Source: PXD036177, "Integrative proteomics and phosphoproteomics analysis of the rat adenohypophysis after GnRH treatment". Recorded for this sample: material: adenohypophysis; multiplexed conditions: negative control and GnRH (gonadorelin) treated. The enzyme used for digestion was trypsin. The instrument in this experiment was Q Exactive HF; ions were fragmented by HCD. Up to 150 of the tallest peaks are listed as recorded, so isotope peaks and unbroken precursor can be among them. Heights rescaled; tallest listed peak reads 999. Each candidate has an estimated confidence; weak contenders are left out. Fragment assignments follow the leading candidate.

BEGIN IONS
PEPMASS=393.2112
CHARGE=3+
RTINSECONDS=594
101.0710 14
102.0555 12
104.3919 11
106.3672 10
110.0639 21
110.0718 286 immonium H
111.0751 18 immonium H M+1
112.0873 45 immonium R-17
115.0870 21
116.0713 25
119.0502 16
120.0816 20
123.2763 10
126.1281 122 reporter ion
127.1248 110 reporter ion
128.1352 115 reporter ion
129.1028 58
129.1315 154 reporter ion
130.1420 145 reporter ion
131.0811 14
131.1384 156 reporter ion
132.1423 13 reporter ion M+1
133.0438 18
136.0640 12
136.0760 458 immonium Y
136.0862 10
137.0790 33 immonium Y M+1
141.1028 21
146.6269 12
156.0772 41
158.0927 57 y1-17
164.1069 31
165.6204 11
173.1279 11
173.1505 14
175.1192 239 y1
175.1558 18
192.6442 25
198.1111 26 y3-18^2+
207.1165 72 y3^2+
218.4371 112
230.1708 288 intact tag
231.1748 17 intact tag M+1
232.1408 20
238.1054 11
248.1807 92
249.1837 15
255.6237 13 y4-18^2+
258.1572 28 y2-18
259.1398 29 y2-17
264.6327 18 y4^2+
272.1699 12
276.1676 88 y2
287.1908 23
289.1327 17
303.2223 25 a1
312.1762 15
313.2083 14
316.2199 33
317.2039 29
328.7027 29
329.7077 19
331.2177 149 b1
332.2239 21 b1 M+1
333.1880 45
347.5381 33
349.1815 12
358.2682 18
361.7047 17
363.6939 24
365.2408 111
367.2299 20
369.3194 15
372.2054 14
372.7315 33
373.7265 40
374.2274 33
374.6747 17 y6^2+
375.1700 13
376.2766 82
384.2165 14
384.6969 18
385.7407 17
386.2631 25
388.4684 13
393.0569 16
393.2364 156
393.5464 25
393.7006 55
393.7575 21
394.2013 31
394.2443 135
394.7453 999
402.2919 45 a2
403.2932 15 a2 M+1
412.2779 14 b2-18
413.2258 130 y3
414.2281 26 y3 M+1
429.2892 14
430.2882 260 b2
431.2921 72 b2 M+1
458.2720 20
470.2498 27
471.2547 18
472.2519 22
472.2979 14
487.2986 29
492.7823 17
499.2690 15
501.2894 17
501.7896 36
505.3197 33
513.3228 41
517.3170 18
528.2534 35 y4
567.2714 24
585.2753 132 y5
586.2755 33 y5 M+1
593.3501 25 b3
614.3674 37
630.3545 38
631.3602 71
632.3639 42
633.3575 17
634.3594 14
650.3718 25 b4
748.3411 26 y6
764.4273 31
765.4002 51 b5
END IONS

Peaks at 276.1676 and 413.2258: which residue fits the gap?
A difference of 137.0582 is observed; it matches histidine (H), residue mass 137.0589.

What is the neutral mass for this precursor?
Evaluating 3 × (m/z − 1.00728) gives 1176.612 Da.

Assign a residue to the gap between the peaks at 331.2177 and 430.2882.
With a residue mass of 99.0684, valine (V) matches the gap of 99.0705.

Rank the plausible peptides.
(tmt)-TVYGN(deam)HTR [high]